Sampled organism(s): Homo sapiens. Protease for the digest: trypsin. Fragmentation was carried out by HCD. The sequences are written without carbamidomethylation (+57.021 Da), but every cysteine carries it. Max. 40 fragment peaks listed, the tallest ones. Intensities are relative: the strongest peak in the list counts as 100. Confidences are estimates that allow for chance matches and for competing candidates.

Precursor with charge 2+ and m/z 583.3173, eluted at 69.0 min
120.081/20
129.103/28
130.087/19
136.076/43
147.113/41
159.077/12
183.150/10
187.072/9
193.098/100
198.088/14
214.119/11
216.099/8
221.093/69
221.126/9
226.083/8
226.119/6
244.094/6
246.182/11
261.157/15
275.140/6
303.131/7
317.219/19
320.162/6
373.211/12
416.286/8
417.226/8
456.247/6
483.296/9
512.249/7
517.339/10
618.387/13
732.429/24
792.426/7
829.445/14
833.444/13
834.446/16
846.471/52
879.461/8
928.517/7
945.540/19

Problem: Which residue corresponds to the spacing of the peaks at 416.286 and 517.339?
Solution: Subtraction gives 101.053, which matches the residue mass of threonine (T) (101.048).

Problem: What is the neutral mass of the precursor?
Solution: Taking the proton mass 1.00728 off the m/z and then multiplying by 2 gives 1164.620 Da.

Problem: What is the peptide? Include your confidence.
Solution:
#1 GYVNNTTVAVK, 0.99

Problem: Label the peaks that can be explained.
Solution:
- 193.098: a2
- 221.093: b2
- 846.471: y8
- 136.076: imm(Y)
- 147.113: y1
- 129.103: y1-H2O
- 732.429: y7
- 945.540: y9
- 317.219: y3
- 130.087: y1-NH3
- 829.445: y8-NH3
- 198.088: int(NT-H2O)
- 618.387: y6
- 373.211: int(TTVA)
- 214.119: int(VN)
- 246.182: y2
- 517.339: y5
- 416.286: y4
- 216.099: int(NT)
- 928.517: y9-NH3
- 320.162: b3